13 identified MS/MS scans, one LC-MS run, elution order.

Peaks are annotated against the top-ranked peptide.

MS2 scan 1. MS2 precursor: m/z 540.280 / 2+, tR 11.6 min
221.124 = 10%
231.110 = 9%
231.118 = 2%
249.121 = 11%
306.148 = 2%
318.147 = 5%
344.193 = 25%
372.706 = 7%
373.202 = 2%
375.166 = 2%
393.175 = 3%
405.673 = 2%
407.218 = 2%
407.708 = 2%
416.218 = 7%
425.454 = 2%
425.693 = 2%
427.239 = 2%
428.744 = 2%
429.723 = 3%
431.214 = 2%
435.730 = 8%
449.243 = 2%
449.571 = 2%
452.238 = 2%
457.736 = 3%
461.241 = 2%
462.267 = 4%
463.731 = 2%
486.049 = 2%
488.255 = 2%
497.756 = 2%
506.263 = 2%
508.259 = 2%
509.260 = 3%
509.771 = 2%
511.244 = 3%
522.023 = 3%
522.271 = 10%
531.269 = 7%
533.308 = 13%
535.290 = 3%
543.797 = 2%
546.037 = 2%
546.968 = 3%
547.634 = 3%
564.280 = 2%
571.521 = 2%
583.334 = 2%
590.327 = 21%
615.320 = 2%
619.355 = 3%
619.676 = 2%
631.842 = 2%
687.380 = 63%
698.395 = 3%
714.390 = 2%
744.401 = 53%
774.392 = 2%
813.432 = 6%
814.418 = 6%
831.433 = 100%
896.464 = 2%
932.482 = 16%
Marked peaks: 231.110: b2-18, 249.121: b2, 318.147: b3-18, 344.193: y7^2, 372.706: y8^2, 375.166: b4-18, 393.175: b4, 407.218: y9-18^2, 407.708: y9-17^2, 416.218: y9^2, 435.730: b9-17^2, 457.736: y10-18^2, 462.267: y4, 531.269: precursor-18^2, 533.308: y5, 590.327: y6, 687.380: y7, 744.401: y8, 774.392: b8, 813.432: y9-18, 831.433: y9, 932.482: y10
ID: FTSGPGARISS
Chance of being right: 99%

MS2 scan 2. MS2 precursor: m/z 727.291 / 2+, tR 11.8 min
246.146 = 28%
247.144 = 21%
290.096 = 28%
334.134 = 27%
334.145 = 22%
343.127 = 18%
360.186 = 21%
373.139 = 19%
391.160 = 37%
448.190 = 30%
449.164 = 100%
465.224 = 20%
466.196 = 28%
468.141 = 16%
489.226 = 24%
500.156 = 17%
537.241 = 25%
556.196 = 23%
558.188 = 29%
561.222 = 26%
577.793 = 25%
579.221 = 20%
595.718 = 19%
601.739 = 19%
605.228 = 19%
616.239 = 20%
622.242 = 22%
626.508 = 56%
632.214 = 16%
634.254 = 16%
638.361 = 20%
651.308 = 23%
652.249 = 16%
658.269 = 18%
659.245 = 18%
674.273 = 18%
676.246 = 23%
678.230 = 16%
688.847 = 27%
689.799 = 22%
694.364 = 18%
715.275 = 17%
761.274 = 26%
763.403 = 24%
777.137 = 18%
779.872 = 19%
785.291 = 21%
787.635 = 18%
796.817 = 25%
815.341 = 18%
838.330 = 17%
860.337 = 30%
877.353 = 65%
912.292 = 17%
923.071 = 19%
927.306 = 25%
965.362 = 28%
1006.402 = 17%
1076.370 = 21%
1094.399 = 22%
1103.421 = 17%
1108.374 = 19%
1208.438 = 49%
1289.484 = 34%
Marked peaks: 246.146: y2, 334.145: b3, 360.186: y3, 373.139: internal EEN, 391.160: internal FDQ, 449.164: b4, 489.226: y4, 616.239: b6-18, 634.254: b6, 715.275: y6-18, 860.337: y8-17, 877.353: y8, 965.362: b9, 1076.370: b10-18, 1094.399: b10, 1103.421: y10-17, 1208.438: b11, 1289.484: b12-18
ID: GEFDQGSDEENVQ
Chance of being right: 99%

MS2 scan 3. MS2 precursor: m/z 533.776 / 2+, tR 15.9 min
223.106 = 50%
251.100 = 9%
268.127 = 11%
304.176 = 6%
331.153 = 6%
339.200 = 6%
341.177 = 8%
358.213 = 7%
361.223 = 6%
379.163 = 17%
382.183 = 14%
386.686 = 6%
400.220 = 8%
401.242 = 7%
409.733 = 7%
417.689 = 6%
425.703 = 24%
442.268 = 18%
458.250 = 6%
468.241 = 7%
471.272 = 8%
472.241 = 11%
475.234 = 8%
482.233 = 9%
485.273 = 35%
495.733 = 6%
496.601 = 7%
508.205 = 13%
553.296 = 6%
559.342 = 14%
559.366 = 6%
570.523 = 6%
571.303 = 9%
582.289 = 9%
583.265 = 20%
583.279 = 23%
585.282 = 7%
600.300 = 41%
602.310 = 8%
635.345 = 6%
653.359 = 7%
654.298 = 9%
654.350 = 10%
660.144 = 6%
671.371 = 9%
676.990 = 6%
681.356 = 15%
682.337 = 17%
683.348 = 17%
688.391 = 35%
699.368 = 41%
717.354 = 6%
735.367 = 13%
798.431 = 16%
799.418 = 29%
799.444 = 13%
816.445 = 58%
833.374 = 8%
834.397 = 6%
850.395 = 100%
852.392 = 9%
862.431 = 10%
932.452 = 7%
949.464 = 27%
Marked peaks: 223.106: a2, 251.100: b2, 379.163: b3, 400.220: y7-17^2, 425.703: b7^2, 442.268: internal KVDV, 472.241: internal EKVD, 475.234: b8^2, 485.273: internal QEKV, 508.205: b4, 559.342: y5, 671.371: y6-17, 688.391: y6, 717.354: b6-18, 735.367: b6, 798.431: y7-18, 799.418: y7-17, 816.445: y7, 833.374: b7-17, 850.395: b7, 932.452: b8-17, 949.464: b8
ID: SYQEKVDVV
Chance of being right: 99%

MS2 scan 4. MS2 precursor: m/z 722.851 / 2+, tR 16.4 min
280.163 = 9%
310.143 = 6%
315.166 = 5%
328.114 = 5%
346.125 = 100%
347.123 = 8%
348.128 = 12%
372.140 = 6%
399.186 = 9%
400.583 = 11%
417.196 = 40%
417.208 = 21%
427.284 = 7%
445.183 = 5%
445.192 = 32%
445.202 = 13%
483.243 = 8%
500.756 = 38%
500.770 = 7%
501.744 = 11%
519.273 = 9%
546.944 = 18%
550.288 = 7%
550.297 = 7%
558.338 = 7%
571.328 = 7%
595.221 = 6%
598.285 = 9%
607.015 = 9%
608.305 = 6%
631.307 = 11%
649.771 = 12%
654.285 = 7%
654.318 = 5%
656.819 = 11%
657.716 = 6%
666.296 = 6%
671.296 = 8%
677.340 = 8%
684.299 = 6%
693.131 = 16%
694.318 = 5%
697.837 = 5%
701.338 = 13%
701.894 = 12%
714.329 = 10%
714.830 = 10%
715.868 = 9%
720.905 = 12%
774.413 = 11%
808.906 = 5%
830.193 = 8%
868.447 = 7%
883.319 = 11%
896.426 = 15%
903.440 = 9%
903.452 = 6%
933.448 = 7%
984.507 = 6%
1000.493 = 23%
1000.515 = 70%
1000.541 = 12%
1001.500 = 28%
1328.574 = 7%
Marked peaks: 328.114: b3-18, 346.125: b3, 417.196: a4, 445.192: b4, 500.756: y10^2, 550.288: y11^2, 558.338: y6, 598.285: b11-18^2, 656.819: b12^2, 671.296: b6, 714.329: precursor-17^2, 714.830: precursor-17^2+i, 774.413: y8, 903.452: y9, 1000.515: y10
ID: TEDVPETDARVVGG
Chance of being right: 90%

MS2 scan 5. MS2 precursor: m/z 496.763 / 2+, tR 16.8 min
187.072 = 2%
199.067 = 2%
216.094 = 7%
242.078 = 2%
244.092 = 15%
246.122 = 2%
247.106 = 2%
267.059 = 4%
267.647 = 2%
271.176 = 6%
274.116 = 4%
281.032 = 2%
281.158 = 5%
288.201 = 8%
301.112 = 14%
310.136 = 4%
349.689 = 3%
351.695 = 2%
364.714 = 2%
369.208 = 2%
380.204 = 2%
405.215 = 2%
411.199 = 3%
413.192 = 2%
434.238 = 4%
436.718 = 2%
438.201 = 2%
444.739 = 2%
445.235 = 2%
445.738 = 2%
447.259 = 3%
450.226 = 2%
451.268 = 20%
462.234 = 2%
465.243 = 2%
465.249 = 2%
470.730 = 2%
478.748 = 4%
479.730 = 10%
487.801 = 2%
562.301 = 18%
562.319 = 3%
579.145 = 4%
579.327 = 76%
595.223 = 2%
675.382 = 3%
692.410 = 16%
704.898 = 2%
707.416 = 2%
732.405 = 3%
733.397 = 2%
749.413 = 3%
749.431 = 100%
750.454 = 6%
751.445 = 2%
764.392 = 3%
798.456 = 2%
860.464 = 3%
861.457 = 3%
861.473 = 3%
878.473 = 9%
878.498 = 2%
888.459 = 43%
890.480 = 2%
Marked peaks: 187.072: internal EG, 216.094: a2, 244.092: b2, 271.176: y2-17, 288.201: y2, 301.112: b3, 405.215: internal IQY, 434.238: y3-17, 451.268: y3, 462.234: internal GIQY, 562.301: y4-17, 579.327: y4, 675.382: y5-17, 692.410: y5, 732.405: y6-17, 749.431: y6, 860.464: y7-18, 861.457: y7-17, 861.473: y7-18+i, 878.473: y7
ID: NEGIQYLR
Chance of being right: 99%

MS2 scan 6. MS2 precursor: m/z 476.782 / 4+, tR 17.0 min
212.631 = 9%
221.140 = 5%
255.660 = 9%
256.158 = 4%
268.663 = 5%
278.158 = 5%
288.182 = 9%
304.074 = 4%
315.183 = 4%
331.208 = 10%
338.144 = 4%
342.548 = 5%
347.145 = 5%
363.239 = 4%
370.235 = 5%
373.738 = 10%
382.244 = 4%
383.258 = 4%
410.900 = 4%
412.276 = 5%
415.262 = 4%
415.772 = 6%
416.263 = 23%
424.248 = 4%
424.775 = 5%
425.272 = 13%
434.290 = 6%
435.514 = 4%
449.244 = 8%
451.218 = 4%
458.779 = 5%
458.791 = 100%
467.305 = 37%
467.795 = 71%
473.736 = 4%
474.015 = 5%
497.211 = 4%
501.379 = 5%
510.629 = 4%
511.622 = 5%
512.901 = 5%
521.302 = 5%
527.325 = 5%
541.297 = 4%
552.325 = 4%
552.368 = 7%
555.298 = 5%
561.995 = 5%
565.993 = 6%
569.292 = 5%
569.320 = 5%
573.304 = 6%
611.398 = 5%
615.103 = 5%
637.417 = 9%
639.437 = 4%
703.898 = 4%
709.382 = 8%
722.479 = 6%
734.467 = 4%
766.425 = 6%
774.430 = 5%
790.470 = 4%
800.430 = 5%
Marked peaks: 370.235: y9^3, 424.248: y14^4, 449.244: b8^2, 501.379: y4, 766.425: b13^2, 790.470: y13^2
ID: PLNVSRETLQQHKLLK
Chance of being right: 90%

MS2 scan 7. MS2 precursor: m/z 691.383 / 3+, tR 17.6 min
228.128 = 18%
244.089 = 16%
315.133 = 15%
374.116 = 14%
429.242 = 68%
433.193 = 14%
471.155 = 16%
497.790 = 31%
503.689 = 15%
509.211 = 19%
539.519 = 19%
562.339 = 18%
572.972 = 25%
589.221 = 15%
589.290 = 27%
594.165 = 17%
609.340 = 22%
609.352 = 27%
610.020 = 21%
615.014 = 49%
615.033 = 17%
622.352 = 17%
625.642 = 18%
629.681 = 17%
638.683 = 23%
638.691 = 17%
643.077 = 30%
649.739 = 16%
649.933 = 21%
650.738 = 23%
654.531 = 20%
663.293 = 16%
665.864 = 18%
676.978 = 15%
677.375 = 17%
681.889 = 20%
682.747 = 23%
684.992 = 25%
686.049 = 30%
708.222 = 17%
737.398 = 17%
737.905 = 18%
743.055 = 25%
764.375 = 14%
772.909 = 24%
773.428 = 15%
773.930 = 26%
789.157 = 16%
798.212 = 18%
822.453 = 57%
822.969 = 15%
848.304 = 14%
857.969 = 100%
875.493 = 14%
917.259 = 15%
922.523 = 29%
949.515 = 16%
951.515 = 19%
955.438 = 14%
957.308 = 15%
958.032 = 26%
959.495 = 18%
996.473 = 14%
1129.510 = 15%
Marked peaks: 429.242: b5, 497.790: y8^2, 615.014: y16^3, 638.691: y17^3, 737.398: y12^2, 737.905: y12^2+i, 772.909: y13^2, 822.453: y14^2, 857.969: y15^2
ID: SAAKAVAGMYKQRLPPRPM
Chance of being right: 90%

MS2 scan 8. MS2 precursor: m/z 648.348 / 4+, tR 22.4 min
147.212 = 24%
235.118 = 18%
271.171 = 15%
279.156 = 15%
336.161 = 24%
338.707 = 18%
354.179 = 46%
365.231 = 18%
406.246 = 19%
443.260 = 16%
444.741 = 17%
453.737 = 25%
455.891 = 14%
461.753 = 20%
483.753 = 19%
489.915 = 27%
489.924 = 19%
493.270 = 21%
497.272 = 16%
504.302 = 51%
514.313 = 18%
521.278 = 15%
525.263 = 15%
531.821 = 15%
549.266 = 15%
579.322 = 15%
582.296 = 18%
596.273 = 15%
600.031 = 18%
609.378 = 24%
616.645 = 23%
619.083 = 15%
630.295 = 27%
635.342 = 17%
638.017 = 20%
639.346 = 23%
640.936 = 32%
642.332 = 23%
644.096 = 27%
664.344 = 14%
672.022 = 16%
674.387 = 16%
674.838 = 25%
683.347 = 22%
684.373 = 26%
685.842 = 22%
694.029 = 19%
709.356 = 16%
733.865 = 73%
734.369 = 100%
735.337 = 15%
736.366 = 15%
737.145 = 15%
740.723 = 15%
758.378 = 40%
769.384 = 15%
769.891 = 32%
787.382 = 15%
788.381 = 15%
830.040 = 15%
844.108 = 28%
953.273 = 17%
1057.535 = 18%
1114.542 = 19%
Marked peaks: 336.161: y3-18, 354.179: y3, 461.753: b8-18^2, 497.272: b4-17, 609.378: b5-18, 630.295: y5, 644.096: precursor-17^4, 733.865: y14^2, 734.369: y14^2+i, 758.378: y6, 769.384: y15^2, 1057.535: y9
ID: EQKKLQQGIAPSGPAGELKFEPHT
Chance of being right: 90%

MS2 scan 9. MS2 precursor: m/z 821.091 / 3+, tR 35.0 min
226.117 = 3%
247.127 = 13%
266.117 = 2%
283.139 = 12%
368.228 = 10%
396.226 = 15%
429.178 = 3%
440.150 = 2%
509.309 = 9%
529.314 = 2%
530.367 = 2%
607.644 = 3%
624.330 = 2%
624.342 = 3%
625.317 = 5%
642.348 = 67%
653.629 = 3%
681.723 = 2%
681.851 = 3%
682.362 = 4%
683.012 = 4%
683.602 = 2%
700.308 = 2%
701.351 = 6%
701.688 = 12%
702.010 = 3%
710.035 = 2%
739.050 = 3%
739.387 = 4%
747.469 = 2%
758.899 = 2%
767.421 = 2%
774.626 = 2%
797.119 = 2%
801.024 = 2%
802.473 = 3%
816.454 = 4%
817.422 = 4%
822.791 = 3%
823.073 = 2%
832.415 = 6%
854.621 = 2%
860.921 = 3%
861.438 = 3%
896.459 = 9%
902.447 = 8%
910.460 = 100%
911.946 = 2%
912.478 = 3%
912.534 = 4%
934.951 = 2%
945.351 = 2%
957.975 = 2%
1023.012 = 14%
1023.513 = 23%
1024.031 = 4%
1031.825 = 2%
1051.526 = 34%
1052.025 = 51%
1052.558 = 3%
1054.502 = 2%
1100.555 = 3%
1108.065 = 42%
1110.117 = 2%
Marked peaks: 226.117: internal PQ, 247.127: y2, 283.139: internal PQG, 396.226: internal PQGI, 429.178: b4-17, 509.309: internal PQGIL, 624.330: y6-18, 625.317: y6-17, 642.348: y6, 681.851: b12^2, 832.415: b15^2, 860.921: b16^2, 910.460: b17^2, 1023.012: b19^2, 1023.513: b19^2+i, 1051.526: b20^2, 1052.025: b20^2+i, 1100.555: b10, 1108.065: b21^2
ID: SPFNGVRDRAYVSVDGVPQGILD
Chance of being right: 90%

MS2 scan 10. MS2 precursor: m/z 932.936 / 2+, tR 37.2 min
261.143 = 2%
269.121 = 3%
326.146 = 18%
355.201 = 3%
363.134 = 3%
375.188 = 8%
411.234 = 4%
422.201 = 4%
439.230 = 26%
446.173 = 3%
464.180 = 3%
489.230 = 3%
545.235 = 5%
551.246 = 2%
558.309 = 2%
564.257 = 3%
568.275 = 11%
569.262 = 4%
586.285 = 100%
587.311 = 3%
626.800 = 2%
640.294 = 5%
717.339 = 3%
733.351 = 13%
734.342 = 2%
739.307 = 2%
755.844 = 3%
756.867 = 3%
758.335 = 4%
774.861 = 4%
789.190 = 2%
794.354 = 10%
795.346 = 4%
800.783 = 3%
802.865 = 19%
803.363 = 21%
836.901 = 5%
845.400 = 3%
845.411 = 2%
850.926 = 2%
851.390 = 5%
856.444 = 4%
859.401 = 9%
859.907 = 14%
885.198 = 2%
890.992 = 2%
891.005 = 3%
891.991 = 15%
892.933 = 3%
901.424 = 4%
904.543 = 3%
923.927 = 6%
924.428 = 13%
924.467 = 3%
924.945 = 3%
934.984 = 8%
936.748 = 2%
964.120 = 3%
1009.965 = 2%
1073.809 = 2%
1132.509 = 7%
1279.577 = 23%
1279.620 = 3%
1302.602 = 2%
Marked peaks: 261.143: y2, 326.146: internal PNGG, 363.134: b3, 375.188: y4, 439.230: internal PNGGI, 446.173: b4-18, 464.180: b4, 489.230: y5, 545.235: b5-18, 568.275: y6-18, 569.262: y6-17, 586.285: y6, 640.294: b11^2, 733.351: y7, 739.307: b7-18, 794.354: b15-17^2, 802.865: b15^2, 803.363: b15^2+i, 859.401: b16^2, 859.907: b16^2+i, 923.927: precursor-18^2, 924.428: precursor-17^2, 1132.509: b10, 1279.577: b11, 1302.602: y12
ID: M(ox)SQTVGHLDFFPNGGIE
Chance of being right: 99%

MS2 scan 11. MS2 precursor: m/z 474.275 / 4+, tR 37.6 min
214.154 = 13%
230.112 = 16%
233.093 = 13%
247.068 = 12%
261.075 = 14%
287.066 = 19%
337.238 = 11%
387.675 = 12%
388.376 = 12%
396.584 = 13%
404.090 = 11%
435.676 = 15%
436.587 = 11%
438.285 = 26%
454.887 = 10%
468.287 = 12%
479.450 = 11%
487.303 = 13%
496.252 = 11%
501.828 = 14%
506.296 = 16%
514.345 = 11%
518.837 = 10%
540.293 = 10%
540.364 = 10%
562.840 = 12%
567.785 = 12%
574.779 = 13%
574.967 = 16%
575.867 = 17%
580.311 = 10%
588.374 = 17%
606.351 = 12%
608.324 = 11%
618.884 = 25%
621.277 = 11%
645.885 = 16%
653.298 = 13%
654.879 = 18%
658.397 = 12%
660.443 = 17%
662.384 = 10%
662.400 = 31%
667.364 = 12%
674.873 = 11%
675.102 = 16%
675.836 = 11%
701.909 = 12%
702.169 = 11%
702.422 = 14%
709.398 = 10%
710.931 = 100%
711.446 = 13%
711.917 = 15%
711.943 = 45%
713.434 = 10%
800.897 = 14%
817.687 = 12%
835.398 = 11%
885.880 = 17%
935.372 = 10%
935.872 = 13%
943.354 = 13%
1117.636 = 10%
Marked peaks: 233.093: b2, 501.828: y8^2, 540.364: y4-17, 618.884: y10^2, 662.400: y11^2, 701.909: y12-18^2, 702.422: y12-17^2, 710.931: y12^2
ID: MTQIPSSFKLGFLRRL
Chance of being right: 90%

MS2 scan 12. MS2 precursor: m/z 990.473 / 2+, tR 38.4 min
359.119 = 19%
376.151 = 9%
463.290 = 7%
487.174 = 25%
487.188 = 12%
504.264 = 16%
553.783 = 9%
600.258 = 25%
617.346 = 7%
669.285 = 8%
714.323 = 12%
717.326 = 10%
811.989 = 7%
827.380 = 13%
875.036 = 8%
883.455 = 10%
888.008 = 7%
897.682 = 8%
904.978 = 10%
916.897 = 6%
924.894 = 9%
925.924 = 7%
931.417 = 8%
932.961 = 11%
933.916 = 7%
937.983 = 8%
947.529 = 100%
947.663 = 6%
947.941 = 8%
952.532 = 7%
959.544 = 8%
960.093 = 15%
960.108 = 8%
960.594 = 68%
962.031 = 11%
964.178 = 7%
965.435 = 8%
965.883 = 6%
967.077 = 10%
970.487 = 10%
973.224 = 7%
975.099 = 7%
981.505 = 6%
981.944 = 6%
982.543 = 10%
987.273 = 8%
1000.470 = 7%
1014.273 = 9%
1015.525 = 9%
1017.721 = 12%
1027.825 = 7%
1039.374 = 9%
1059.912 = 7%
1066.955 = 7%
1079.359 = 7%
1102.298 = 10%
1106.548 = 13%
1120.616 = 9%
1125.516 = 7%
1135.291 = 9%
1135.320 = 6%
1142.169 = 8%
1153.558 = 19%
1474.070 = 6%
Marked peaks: 359.119: b3, 487.174: b4, 504.264: y4, 600.258: b5, 617.346: y5, 827.380: b7, 932.961: y16^2, 981.944: precursor-17^2, 1153.558: y10
ID: DQDQINIGNAM(ox)FIEKDL
Chance of being right: 90%

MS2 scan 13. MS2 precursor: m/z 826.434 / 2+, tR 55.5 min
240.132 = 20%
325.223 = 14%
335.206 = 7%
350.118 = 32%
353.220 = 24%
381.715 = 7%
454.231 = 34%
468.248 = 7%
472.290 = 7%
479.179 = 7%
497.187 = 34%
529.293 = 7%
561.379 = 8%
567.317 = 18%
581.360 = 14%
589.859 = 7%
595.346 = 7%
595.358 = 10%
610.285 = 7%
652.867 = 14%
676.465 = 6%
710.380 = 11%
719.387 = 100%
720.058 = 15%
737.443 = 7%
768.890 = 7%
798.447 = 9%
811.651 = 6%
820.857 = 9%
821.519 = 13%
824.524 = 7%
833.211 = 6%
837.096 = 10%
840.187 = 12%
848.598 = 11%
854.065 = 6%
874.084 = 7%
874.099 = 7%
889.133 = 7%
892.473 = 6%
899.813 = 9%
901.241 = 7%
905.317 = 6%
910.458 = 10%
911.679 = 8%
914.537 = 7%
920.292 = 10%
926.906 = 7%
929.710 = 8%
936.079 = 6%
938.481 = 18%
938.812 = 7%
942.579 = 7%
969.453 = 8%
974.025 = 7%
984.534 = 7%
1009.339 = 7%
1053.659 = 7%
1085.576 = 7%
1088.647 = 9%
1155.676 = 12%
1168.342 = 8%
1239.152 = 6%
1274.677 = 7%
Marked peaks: 240.132: internal PAA, 350.118: y3, 353.220: internal PAAL, 454.231: b5, 479.179: y4-18, 497.187: y4, 567.317: b6, 710.380: y13-18^2, 719.387: y13^2, 938.481: y8, 1155.676: b11
ID: DVPAALFSKLLFTDD
Chance of being right: 90%

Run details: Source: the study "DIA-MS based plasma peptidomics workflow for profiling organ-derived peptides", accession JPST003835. Source organism: Mus musculus. Experimental condition: material: pancreas; extract: endogenous peptide extract. The peptides were analyzed without enzymatic digestion. Spectrometer: timsTOF HT.